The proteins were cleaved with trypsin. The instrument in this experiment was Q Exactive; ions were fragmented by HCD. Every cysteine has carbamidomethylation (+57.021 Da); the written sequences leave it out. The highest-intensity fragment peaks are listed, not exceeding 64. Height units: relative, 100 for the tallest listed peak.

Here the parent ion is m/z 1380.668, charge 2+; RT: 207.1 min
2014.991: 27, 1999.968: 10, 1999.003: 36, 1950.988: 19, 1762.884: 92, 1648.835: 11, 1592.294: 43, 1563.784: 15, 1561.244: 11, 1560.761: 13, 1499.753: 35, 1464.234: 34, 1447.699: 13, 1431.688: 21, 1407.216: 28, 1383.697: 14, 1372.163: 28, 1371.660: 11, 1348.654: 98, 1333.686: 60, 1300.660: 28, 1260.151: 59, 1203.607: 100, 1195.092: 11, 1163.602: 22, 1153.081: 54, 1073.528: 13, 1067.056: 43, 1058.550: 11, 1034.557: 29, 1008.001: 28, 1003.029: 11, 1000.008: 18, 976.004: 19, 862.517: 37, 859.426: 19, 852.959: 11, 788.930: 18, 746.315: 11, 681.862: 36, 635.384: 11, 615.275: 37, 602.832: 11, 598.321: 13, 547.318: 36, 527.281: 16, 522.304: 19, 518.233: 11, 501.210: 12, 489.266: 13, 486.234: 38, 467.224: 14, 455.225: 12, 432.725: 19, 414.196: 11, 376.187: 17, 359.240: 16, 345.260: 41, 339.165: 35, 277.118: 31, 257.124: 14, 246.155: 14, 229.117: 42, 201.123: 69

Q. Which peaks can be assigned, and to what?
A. 246.16 [y2], 257.12 [internal GGAA], 339.17 [b3], 359.24 [y3], 376.19 [internal VFE], 455.23 [internal PTGGAA], 486.23 [b4], 522.30 [y4], 615.28 [b5], 635.38 [y5], 746.32 [b6], 862.52 [y7], 976.00 [y19-CH4SO 2+], 1008.00 [y19 2+], 1034.56 [y9], 1073.53 [y20 2+], 1163.60 [y10], 1300.66 [y11], 1348.65 [prec-CH4SO 2+], 1371.66 [prec-H2O 2+], 1372.16 [prec-H2O 2+ M+1], 1383.70 [y12-CH4SO], 1447.70 [y12], 1560.76 [y13], 1950.99 [y19-CH4SO], 2014.99 [y19]

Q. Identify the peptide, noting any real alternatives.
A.
1. [Gln->pyro-Glu]-QQVFEMPTGGAAIM[Oxidation]HEGDNLLYLAR	strong, 90%

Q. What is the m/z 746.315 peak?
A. m/z 746.315 represents b6, namely the first 6 residues (QQVFEM), charge 1+.

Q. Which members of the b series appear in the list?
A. b3, b4, b5 and b6.

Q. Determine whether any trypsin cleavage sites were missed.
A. There are none.

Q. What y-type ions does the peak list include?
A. y2, y3, y4, y5, y7, y9, y10, y11, y12, y13, y19 and y20.